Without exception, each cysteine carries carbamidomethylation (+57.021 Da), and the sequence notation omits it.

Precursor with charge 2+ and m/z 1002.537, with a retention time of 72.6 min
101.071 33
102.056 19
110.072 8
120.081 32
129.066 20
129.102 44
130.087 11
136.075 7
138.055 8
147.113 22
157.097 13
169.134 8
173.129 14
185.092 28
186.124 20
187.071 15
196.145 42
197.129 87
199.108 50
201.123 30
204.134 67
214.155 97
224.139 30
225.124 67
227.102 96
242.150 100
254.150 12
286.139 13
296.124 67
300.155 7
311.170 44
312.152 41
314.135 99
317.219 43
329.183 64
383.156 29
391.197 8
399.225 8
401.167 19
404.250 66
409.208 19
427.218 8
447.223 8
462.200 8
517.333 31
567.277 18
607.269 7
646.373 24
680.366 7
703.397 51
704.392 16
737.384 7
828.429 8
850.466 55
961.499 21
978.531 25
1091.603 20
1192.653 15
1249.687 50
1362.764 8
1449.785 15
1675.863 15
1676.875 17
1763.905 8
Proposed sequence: QLSPESLGTLQFGELSLGK
Reliability: 0.99
Formula: C89H146N22O30; Protein: Microtubule-associated protein 1A (Map1a, Q9QYR6); Stretches of unproven order: Q1-L2, P4-E5
Ions assigned:
101.071 a1
102.056 E immonium
120.081 F immonium
129.102 y1-18
130.087 y1-17
147.113 y1
157.097 SP-28 internal
173.129 LS-28 internal
185.092 SP internal
186.124 y2-18
187.071 GE internal
199.108 PE-28 internal
201.123 LS internal
204.134 y2
214.155 a2
224.139 b2-18
225.124 b2-17
227.102 PE internal
242.150 b2
296.124 SPE-18 internal
300.155 GEL internal
311.170 b3-18
312.152 b3-17
314.135 SPE internal
317.219 y3
329.183 b3
401.167 SPES internal
404.250 y4
409.208 b4-17
427.218 LSPE internal
447.223 FGEL internal
462.200 QFGE internal
517.333 y5
646.373 y6
703.397 y7
737.384 b7-18
850.466 y8
961.499 y9-17
978.531 y9
1091.603 y10
1192.653 y11
1249.687 y12
1362.764 y13
1449.785 y14

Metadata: Source organism: Mus musculus. Sample conditions: strain: C57BL/6J; material: hippocampus; time: 7 days after status epilepticus induction. Proteins were cut into peptides with trypsin. The instrument used was Q Exactive.